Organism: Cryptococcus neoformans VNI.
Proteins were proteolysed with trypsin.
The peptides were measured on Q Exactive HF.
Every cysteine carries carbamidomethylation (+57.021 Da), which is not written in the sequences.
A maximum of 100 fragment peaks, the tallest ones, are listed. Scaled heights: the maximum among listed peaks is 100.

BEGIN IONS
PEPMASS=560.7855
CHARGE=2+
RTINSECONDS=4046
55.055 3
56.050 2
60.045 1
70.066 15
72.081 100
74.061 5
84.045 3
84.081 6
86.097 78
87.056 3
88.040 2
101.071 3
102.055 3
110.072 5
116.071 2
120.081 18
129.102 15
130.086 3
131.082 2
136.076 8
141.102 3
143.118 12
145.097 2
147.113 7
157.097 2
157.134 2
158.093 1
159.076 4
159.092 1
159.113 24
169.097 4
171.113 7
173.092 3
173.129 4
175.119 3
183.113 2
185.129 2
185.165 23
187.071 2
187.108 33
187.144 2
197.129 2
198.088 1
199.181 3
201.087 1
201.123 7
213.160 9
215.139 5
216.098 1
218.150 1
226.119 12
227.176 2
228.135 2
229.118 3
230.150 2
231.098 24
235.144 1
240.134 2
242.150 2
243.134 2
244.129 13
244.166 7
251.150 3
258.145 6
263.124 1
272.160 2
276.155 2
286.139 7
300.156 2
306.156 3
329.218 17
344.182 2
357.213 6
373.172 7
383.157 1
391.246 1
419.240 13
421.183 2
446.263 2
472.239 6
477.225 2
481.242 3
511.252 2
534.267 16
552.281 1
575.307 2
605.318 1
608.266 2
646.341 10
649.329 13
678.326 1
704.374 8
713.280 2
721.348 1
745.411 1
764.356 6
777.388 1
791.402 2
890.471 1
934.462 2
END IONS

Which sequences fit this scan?
VSGIDPAHLPD (confidence 99%)

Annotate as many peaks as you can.
- y2 +PD, 231.098
- y3 +L, 344.182
- y4 +H, 481.242
- y5 +A, 552.281
- y6 +P, 649.329
- y7 +D, 764.356
- y9 +GI, 934.462
- y10^2+ +S, 511.252
- b2 +VS, 187.108
- b3 +G, 244.129
- b4 +I, 357.213
- b5 +D, 472.239
- b8 +PAH, 777.388
- b9 +L, 890.471
- y5-H2O, 534.267
- b2-H2O, 169.097
- b3-H2O, 226.119
- a2, 159.113
- a4, 329.218
- int GI-CO, 143.118
- int GI, 171.113
- int ID-CO, 201.123
- int ID, 229.118
- int SGI-H2O, 240.134
- int HL, 251.150
- int SGI, 258.145
- int GID, 286.139
- int PAH, 306.156
- int SGID, 373.172
- int PAHL, 419.240
- int DPAH, 421.183
- imm. S, 60.045
- imm. P, 70.066
- imm. V, 72.081
- imm. L/I, 86.097
- imm. D, 88.040
- imm. H, 110.072